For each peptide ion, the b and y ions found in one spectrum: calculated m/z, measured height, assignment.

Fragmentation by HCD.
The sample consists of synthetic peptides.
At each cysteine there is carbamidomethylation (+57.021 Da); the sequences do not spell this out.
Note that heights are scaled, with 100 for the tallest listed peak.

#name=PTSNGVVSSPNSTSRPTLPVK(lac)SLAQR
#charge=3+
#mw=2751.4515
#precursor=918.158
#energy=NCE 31
# Product m/z;Rel. Int.;label
175.12;27;y1
199.11;15;b2
286.14;7;b3
400.18;5;b4
437.26;2;y7^2
457.20;5;b5
485.79;5;y8^2
556.27;14;b6
655.34;3;b7
719.43;1;y12^2
742.37;1;b8
762.95;5;y13^2
774.45;1;y6
835.41;7;b17^2
856.99;2;y15^2
873.52;1;y7
962.53;19;y17^2
970.57;1;y8
1006.05;18;y18^2
1049.57;61;y19^2
1099.10;100;y20^2
1148.63;13;y21^2
1177.15;11;y22^2
1234.17;5;y23^2
1277.68;15;y24^2
1328.21;2;y25^2
//

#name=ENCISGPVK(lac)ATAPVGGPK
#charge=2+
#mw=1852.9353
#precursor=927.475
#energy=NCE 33
# Product m/z;Rel. Int.;label
147.11;15;y1
244.09;11;b2
244.17;16;y2
301.19;7;y3
358.21;30;y4
499.29;3;y10^2
554.33;100;y6
597.35;6;y12^2
625.37;34;y7
699.34;3;b13^2
726.41;41;y8
797.45;65;y9
997.57;39;y10
1096.64;6;y11
1193.69;42;y12
1250.71;50;y13
1337.74;67;y14
1450.83;6;y15
//

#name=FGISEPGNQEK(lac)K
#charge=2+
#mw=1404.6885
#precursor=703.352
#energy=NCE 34
# Product m/z;Rel. Int.;label
147.11;14;y1
205.10;14;b2
318.18;4;b3
347.23;20;y2
405.21;3;b4
436.73;13;y7^2
476.27;5;y3
534.26;2;b5
604.33;3;y4
718.37;3;y5
775.39;7;y6
872.45;100;y7
1001.49;7;y8
1088.52;29;y9
1258.63;3;y11
//

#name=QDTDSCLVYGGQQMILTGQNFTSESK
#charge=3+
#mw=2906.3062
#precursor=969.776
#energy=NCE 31
# Product m/z;Rel. Int.;label
147.11;23;y1
234.14;38;y2
244.09;10;b2
276.14;7;y5^2
345.14;20;b3
363.19;32;y3
450.22;27;y4
460.17;14;b4
547.20;19;b5
549.76;5;y10^2
551.27;48;y5
606.30;6;y11^2
698.34;23;y6
707.23;5;b6
792.39;4;y14^2
812.38;36;y7
820.31;16;b7
913.44;3;y17^2
919.38;58;b8
940.44;20;y8
994.97;3;y18^2
997.46;81;y9
1082.45;12;b9
1098.51;100;y10
1139.47;4;b10
1181.06;2;y21^2
1196.49;4;b11
1211.59;80;y11
1324.67;34;y12
1452.61;8;b13
1455.71;10;y13
1583.65;1;b14
1583.77;1;y14
1768.85;1;y16
1809.81;2;b16
//